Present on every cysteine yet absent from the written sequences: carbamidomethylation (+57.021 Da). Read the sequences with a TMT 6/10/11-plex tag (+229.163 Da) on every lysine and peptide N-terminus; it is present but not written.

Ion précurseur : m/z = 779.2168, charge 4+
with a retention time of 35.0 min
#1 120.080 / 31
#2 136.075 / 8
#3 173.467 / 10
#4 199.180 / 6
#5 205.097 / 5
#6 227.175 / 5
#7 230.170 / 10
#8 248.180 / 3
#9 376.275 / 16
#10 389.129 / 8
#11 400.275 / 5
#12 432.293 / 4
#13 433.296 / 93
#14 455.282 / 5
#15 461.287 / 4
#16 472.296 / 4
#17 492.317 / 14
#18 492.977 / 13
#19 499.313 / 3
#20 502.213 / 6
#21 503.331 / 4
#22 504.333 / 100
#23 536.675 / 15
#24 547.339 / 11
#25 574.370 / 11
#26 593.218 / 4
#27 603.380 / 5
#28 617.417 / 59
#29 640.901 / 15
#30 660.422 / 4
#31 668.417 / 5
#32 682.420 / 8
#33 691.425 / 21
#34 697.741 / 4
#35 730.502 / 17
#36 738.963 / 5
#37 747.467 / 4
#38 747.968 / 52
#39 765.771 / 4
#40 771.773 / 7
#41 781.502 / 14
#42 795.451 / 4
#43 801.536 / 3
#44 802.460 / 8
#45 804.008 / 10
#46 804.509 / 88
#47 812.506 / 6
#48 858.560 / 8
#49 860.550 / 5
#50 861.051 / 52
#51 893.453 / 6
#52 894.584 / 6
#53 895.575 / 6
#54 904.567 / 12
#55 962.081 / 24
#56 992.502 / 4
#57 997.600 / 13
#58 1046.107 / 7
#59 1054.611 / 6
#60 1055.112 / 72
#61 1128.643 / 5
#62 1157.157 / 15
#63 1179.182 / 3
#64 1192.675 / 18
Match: GLPEKPTVTLLLSDADFGALIAGK, 0.99
Modifications: only the fixed ones; Calculated mass: 3112.8356 Da; Species: Chaetomium thermophilum; Stretches of unproven order: G1-L2, P3-K5, P6-V8
Interpreted peaks:
#1 120.080 / 31 "Imm-F"
#2 136.075 / 8 "n/a"
#3 173.467 / 10 "n/a"
#4 199.180 / 6 "internal-LL-CO"
#5 205.097 / 5 "internal-FG"
#6 227.175 / 5 "internal-LL"
#7 230.170 / 10 "tag ion"
#8 248.180 / 3 "n/a"
#9 376.275 / 16 "y1"
#10 389.129 / 8 "internal-SDAD"
#11 400.275 / 5 "b2"
#12 432.293 / 4 "n/a"
#13 433.296 / 93 "y2"
#14 455.282 / 5 "n/a"
#15 461.287 / 4 "n/a"
#16 472.296 / 4 "n/a"
#17 492.317 / 14 "b5^2+"
#18 492.977 / 13 "n/a"
#19 499.313 / 3 "n/a"
#20 502.213 / 6 "n/a"
#21 503.331 / 4 "n/a"
#22 504.333 / 100 "y3"
#23 536.675 / 15 "n/a"
#24 547.339 / 11 "n/a"
#25 574.370 / 11 "n/a"
#26 593.218 / 4 "n/a"
#27 603.380 / 5 "n/a"
#28 617.417 / 59 "y4"
#29 640.901 / 15 "b8^2+"
#30 660.422 / 4 "n/a"
#31 668.417 / 5 "n/a"
#32 682.420 / 8 "b9-H2O^2+"
#33 691.425 / 21 "b9^2+"
#34 697.741 / 4 "n/a"
#35 730.502 / 17 "y5"
#36 738.963 / 5 "b10-H2O^2+"
#37 747.467 / 4 "n/a"
#38 747.968 / 52 "b10^2+"
#39 765.771 / 4 "n/a"
#40 771.773 / 7 "n/a"
#41 781.502 / 14 "n/a"
#42 795.451 / 4 "n/a"
#43 801.536 / 3 "y6"
#44 802.460 / 8 "n/a"
#45 804.008 / 10 "n/a"
#46 804.509 / 88 "b11^2+"
#47 812.506 / 6 "n/a"
#48 858.560 / 8 "y7"
#49 860.550 / 5 "n/a"
#50 861.051 / 52 "b12^2+"
#51 893.453 / 6 "n/a"
#52 894.584 / 6 "n/a"
#53 895.575 / 6 "n/a"
#54 904.567 / 12 "b13^2+"
#55 962.081 / 24 "b14^2+"
#56 992.502 / 4 "n/a"
#57 997.600 / 13 "b15^2+"
#58 1046.107 / 7 "b16-H2O^2+"
#59 1054.611 / 6 "n/a"
#60 1055.112 / 72 "b16^2+"
#61 1128.643 / 5 "b17^2+"
#62 1157.157 / 15 "b18^2+"
#63 1179.182 / 3 "n/a"
#64 1192.675 / 18 "b19^2+"

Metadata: Derived from Thermochaetoides thermophila. Sample conditions: strain: CGMCC 3.17990; material: mycelium; medium: CCM medium; time: 3 days growth; temperature: 30, 50 and 55 °C mixed in one TMT set; fraction: 1. Cleavage enzyme: trypsin. Acquisition: HCD on Q Exactive Plus.